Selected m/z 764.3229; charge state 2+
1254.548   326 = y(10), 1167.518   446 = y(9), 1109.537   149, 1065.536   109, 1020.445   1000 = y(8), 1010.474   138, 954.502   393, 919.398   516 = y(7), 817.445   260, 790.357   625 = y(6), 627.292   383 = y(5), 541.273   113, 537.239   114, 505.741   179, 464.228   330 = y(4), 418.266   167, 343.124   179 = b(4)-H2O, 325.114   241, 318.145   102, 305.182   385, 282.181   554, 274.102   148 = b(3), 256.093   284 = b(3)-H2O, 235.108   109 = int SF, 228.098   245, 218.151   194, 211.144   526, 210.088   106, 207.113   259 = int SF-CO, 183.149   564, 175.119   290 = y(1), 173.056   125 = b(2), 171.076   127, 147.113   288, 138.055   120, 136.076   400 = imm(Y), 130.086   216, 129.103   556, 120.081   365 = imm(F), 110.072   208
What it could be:
  DGTSFTEYYGMTR	99%
Formula: C66H94N16O24S
Bond coverage: 9 of 12
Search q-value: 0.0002
Protein match: Uncharacterized protein (DPMN_128618, A0A9D4H3H2)
Position in protein: 32-44
Species: Dreissena polymorpha
Observed mass: 1526.631 Da

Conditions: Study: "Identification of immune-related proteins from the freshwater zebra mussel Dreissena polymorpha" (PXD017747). The sample analysed here came from Dreissena polymorpha. For digestion, trypsin was used. Acquisition instrument: Q Exactive HF.